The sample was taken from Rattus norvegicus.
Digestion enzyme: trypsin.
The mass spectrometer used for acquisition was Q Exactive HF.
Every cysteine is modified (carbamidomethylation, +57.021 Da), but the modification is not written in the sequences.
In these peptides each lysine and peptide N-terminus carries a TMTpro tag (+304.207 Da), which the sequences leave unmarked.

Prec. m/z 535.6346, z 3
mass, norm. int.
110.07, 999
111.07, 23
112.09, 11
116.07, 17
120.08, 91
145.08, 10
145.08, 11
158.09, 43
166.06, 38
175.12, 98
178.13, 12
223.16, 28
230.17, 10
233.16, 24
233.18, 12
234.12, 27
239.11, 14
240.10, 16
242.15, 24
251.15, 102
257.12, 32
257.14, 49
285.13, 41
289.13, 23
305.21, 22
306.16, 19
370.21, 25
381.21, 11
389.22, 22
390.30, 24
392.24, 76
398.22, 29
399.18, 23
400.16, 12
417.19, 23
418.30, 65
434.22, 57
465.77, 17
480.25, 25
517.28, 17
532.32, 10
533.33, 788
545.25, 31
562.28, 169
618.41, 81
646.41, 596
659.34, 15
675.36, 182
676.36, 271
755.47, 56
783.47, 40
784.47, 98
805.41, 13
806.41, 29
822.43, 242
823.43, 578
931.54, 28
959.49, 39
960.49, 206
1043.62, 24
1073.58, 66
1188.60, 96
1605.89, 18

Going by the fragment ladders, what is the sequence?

Neutral precursor mass: 1603.882 Da, from m/z 535.6346 at charge 3+.

y series, read from the C-terminus, starting from water plus a proton (19.018):
y1 175.12: +156.10 = R
y2 306.16: +131.04 = M
y3 434.22: +128.06 = Q
y4 562.28: +128.06 = Q
y5 675.36: +113.08 = L/I
y6 822.43: +147.07 = F
y7 959.49: +137.06 = H
Delta mass, final y ion to intact peptide (MH+): 645.40 = an unassigned stretch

The b series goes from the N-terminus, and its starting value is a proton (1.007):
b1 418.30: +417.29 = L/I with the terminal +304.21
b2 533.33: +115.03 = D
b3 646.41: +113.08 = L/I
b4 783.47: +137.06 = H
b6 1043.62: +260.15 = a gap that may be F + L/I (this step gives no order)

The matching sequence is IDLHFLQQMR, which has a calculated mass of 1603.883 Da. Telling L from I takes more than these masses.

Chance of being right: 99%
Peak assignments:
- imm(H), 110.07
- imm(R-NH3), 112.09
- imm(F), 120.08
- y1-NH3, 158.09
- y1, 175.12
- int(LH-CO), 223.16
- int(LQ), 242.15
- int(LH), 251.15
- int(QQ), 257.12
- int(HF-CO), 257.14
- int(HF), 285.13
- y2-NH3, 289.13
- tag ion, 305.21
- y2, 306.16
- int(LQQ), 370.21
- int(FLQ), 389.22
- a1, 390.30
- b4(2+), 392.24
- int(LHF), 398.22
- y3-NH3, 417.19
- b1, 418.30
- y3, 434.22
- b5(2+), 465.77
- y7(2+), 480.25
- int(FLQQ), 517.28
- b2, 533.33
- y4-NH3, 545.25
- y4, 562.28
- a3, 618.41
- b3, 646.41
- y5, 675.36
- a4, 755.47
- b4, 783.47
- y6-NH3, 805.41
- y6, 822.43
- y7, 959.49
- b6, 1043.62